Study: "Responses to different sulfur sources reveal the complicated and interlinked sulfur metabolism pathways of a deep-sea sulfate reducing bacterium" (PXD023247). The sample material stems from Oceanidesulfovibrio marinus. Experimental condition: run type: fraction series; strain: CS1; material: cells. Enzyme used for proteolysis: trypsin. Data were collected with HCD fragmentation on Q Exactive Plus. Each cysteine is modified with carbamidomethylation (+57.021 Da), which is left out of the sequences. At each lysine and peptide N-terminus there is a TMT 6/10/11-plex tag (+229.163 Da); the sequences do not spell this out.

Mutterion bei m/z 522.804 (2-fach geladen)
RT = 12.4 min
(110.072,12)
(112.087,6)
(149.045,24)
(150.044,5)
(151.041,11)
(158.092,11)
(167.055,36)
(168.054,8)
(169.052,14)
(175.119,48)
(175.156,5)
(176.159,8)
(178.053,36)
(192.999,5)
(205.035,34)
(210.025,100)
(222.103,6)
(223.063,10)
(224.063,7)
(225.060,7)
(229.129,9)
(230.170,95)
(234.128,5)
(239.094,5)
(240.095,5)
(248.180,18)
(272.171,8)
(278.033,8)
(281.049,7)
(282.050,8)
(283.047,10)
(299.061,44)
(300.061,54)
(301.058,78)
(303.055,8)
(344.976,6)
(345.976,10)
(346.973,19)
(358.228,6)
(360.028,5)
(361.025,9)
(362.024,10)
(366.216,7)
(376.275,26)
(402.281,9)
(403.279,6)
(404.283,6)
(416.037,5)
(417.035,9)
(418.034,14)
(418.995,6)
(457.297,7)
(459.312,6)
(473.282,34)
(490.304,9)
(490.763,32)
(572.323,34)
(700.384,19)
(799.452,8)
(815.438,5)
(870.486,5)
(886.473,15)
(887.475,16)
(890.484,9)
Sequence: GAVN[Deamidated]QVAR - confident
Modifications: deamidation on N4
Calculated monoisotopic mass: 1043.5926 Da
Protein: Transcriptional regulator (DQK91_02595, A0A6P1ZN94)
Organism: Oceanidesulfovibrio marinus
Precursor neutral mass: 1043.593 Da
Annotation: 112.087 [Imm-R-NH3]; 158.092 [y1-NH3]; 175.119 [y1]; 229.129 [y2-NH3]; 230.170 [tag ion]; 358.228 [b2]; 457.297 [b3]; 473.282 [y4]; 572.323 [b4]; 700.384 [b5]; 799.452 [b6]; 870.486 [b7]